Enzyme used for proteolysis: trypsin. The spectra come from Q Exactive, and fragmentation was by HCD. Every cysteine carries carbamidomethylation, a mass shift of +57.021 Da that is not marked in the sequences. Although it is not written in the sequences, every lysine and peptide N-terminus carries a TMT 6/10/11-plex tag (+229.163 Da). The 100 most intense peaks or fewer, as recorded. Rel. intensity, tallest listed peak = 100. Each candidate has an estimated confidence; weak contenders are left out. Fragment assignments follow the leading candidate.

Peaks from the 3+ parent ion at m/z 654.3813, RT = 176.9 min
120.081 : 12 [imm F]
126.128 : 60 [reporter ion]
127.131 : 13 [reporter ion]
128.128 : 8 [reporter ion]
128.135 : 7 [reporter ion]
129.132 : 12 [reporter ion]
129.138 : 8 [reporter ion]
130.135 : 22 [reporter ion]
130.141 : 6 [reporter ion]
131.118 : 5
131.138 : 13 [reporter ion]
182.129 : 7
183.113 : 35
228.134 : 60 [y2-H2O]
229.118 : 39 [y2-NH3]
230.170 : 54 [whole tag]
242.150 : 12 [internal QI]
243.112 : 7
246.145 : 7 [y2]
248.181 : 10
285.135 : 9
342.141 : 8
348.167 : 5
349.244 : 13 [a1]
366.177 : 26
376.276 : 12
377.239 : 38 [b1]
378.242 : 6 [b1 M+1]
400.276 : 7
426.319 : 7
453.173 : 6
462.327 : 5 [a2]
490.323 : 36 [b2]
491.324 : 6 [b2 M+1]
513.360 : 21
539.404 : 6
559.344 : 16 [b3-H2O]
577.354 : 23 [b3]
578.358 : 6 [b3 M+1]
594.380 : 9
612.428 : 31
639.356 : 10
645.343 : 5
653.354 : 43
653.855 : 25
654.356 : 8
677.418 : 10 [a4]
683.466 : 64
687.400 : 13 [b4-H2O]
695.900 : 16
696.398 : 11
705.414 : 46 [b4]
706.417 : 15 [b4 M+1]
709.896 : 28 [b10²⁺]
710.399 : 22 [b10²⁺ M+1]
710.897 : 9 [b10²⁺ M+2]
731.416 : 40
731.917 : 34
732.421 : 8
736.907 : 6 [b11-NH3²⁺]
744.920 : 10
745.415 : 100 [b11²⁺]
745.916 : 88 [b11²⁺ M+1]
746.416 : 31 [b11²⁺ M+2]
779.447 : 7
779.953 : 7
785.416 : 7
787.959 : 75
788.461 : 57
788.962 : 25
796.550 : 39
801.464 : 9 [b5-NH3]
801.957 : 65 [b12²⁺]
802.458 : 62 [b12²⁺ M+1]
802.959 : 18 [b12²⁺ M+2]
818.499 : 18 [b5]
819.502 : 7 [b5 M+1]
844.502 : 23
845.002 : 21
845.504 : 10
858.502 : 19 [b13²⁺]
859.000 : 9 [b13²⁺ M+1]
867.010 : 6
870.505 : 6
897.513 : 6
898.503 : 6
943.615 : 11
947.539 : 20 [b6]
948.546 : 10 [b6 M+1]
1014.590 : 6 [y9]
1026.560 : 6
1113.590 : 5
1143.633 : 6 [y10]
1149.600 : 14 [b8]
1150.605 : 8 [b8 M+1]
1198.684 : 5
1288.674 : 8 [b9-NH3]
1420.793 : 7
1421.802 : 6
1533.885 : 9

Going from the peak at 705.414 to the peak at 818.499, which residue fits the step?
The gap comes to 113.085. The residue that fits is leucine or isoleucine (L/I), residue mass 113.084.

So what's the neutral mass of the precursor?
The calculation (m/z − 1.00728) × 3 returns 1960.122 Da.

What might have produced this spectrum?
FLSQIESDRLALLQV, 0.99

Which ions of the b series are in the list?
b1, b2, b3, b4, b5, b6, b8, b10, b11, b12 and b13.

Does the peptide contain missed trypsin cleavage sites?
n = 1; after R9.

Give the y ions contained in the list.
y2, y9 and y10.